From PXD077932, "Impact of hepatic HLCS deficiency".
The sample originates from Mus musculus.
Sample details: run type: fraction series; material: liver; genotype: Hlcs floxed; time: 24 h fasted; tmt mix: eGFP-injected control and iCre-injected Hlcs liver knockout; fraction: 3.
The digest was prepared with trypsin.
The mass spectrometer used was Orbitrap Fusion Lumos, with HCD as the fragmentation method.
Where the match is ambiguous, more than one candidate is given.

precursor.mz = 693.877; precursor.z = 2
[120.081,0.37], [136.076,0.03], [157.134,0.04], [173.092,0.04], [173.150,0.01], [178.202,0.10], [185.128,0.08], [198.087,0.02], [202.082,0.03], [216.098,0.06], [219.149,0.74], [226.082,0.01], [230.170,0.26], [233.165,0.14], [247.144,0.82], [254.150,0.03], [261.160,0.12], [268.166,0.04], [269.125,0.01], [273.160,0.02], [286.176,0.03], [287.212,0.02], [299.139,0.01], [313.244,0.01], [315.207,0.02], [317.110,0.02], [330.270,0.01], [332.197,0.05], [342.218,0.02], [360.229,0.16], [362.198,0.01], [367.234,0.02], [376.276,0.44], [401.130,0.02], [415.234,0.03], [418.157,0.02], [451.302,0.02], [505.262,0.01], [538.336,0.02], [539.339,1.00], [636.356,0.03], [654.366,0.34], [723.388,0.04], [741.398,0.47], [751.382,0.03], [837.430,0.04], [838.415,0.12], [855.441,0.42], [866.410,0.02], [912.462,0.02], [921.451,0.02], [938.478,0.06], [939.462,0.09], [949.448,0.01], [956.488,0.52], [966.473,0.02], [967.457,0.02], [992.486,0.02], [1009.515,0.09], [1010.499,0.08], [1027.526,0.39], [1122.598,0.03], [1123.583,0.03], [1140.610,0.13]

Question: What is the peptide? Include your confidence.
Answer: VFLATNSDYK(tmt), probability 99%

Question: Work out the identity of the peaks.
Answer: immonium F = 120.08, immonium Y = 136.08, LA-28 internal = 157.13, AT internal = 173.09, LA internal = 185.13, TN-18 internal = 198.09, NS internal = 202.08, TN internal = 216.10, a2 = 219.15, cleaved tag = 230.17, FL-28 internal = 233.17, b2 = 247.14, FL internal = 261.16, LAT-18 internal = 268.17, LAT internal = 286.18, NSD internal = 317.11, FLA internal = 332.20, b3-18 = 342.22, b3 = 360.23, y1 = 376.28, TNSD internal = 418.16, y7-18^2+ = 505.26, y2 = 539.34, y3-18 = 636.36, y3 = 654.37, y4-18 = 723.39, y4 = 741.40, y5-18 = 837.43, y5-17 = 838.42, y5 = 855.44, y6-18 = 938.48, y6-17 = 939.46, y6 = 956.49, y7-18 = 1009.52, y7-17 = 1010.50, y7 = 1027.53, y8-18 = 1122.60, y8-17 = 1123.58, y8 = 1140.61

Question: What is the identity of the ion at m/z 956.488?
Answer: The peak at m/z 956.488 comes from y6, that is, the last 6 residues (TNSDYK), charge 1+.

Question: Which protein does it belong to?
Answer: Cytosolic purine 5'-nucleotidase (Nt5c2, Q3V1L4), residues 245 to 254.

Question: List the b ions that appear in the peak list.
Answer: b2 and b3.

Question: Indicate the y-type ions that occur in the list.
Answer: y1, y2, y3, y4, y5, y6, y7 and y8.